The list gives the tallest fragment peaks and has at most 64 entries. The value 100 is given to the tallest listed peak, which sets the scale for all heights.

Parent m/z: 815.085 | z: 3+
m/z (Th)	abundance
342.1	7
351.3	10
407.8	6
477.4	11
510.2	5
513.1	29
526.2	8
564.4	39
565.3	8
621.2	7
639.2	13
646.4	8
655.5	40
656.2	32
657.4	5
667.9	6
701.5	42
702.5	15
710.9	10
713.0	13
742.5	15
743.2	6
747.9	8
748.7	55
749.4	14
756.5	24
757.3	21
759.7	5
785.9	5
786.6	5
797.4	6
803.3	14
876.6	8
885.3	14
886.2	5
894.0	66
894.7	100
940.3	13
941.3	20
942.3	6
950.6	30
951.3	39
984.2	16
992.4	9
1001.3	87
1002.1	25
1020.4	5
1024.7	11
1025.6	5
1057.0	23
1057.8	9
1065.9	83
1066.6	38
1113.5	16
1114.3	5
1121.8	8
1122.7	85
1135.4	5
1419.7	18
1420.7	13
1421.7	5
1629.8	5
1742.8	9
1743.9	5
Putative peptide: SLLETIFQSDREPLLHSAAC[Carbamidomethyl]R
Estimated confidence: 0.99
Mods: carbamidomethylation on C20
Cleavages seen: 14 of 20
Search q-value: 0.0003
Fragment matches:
ion	m/z
y17^2	1001.3
y18^2	1065.9
y15^2	894.0
y19^3	748.7
y6	701.5
y11^2	655.5
y5	564.4
y16^2	950.6
y9^2	513.1
y13^2	756.5
y18-H2O^2 or y18-NH3^2	1057.0
b12	1419.7
b17^2	984.2
y19-H2O^2 or y19-NH3^2	1113.5
y6+i	702.5
y15-H2O^2	885.3
y12^2	713.0
b12+i	1420.7
y4	477.4
y9	1024.7
y6^2	351.3
b15	1742.8
y17-H2O^2 or y17-NH3^2	992.4
y5+i	565.3
y17^3	667.9
y7-NH3	797.4
y7^2	407.8
b15+i	1743.9
b20^2	1135.4
b7-H2O	786.6
b14	1629.8
y9+i	1025.6

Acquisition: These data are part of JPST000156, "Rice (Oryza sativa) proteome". Species: Oryza sativa. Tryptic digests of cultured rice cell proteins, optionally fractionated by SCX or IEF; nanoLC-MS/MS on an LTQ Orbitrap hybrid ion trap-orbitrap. Recorded for this sample: material: undifferentiated cultured cells; extract: tryptic digest. Peptides were generated by digestion with trypsin. Source instrument: LTQ Orbitrap. Fragments were measured at unit resolution, so match them within 0.5 m/z.